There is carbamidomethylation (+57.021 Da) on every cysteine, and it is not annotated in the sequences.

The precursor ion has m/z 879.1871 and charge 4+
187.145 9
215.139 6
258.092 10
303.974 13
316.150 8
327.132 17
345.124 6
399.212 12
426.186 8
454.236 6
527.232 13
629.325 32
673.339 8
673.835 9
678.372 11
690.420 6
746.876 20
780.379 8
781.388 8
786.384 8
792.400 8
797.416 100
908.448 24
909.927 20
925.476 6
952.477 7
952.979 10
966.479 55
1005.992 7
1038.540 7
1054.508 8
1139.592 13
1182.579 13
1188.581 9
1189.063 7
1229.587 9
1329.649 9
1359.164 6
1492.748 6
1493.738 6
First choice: KLGGNAHPFFFEFPDNLPCSVTLQPAPNDVGK
Estimated confidence: 0.90
Modifications: only the fixed ones
Monoisotopic mass: 3512.7187 Da
Bonds covered: 9 of 31
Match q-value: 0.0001
From protein: S-arrestin (sagb, Q4V8R0)
Protein positions: 107-138
Precursor neutral mass: 3512.719 Da
Peaks accounted for:
m/z 629.325: y6+
m/z 797.416: y8+
m/z 399.212: y8++
m/z 925.476: y9+
m/z 1139.592: y11+
m/z 678.372: b7+
m/z 673.339: b12++
m/z 1492.748: b13+
m/z 746.876: b13++
m/z 909.927: b16++
m/z 966.479: b17++
m/z 1359.164: b24++
m/z 908.448: y9-NH3+
m/z 454.236: y9-H2O++
m/z 786.384: b14-H2O++
m/z 1005.992: b18-H2O++
m/z 1229.587: b22-H2O++
m/z 187.145: int. TL-CO
m/z 215.139: int. TL
m/z 258.092: int. PC
m/z 327.132: int. PDN
m/z 345.124: int. PCS
m/z 673.835: b12++ 13C

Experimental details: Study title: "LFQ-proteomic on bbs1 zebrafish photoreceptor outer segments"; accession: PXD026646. The origin of the sample is Danio rerio. Conditions of this sample: material: photoreceptor outer segments (retina); genotype: bbs1 knockout; time: adult, 5 months; extract: sucrose gradient enriched outer segments. The proteins had been digested by trypsin. Which instrument and fragmentation? Q Exactive HF and HCD.